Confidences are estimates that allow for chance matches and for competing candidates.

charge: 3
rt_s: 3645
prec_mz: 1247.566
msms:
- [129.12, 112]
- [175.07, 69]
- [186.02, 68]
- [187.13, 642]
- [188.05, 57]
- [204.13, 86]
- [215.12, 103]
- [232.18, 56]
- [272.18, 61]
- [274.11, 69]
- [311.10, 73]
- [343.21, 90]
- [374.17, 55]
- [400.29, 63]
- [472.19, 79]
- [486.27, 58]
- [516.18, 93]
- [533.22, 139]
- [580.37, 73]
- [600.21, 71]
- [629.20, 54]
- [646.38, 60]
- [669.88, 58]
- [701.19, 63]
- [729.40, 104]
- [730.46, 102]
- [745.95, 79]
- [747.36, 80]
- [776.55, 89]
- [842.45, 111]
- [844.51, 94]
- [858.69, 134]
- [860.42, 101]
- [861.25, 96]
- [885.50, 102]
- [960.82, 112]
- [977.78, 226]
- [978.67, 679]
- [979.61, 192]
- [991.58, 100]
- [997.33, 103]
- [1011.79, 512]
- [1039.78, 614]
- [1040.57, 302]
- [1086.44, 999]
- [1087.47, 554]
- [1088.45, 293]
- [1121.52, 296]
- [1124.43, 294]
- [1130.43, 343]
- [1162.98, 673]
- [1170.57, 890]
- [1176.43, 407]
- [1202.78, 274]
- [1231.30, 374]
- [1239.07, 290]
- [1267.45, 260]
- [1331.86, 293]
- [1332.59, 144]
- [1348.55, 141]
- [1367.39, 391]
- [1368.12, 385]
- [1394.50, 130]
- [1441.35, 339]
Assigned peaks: 885.50 -> y8, 991.58 -> y18 2+, 1039.78 -> y19 2+ +P, 1121.52 -> y20 2+ +Y, 1267.45 -> y22 2+ +EY, 1331.86 -> y23 2+ +E, 1367.39 -> y24 2+ +A, 1441.35 -> y25 2+ +F, 1176.43 -> y31 3+, 215.12 -> b2 +TI, 343.21 -> b3 +Q, 400.29 -> b4 +G, 747.36 -> b7 +SME, 374.17 -> b7 2+, 860.42 -> b8 +L, 129.12 -> y1-H2O, 600.21 -> b6-H2O, 729.40 -> b7-H2O, 842.45 -> b8-H2O, 187.13 -> a2
Top hit: TIQGSMELFAEEYYPSSDRN[+0.9840]LQASHGSSEQYSK (prob. 0.15) or TIQGSMELFAEEYYPSSDRNLQ[+0.9840]ASHGSSEQYSK (prob. 0.10) or something unlisted (prob. 0.75)

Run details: Taxon: Mus musculus. Sample conditions: strain: TX1072 female embryonic stem cell line or derived clone; material: embryonic stem cell nuclear extract; extract: anti-FLAG immunoprecipitation, on-bead digest. Cleaved with trypsin. Data were collected with HCD fragmentation on Orbitrap Fusion. The fragment scans are low resolution (about ±0.5 m/z).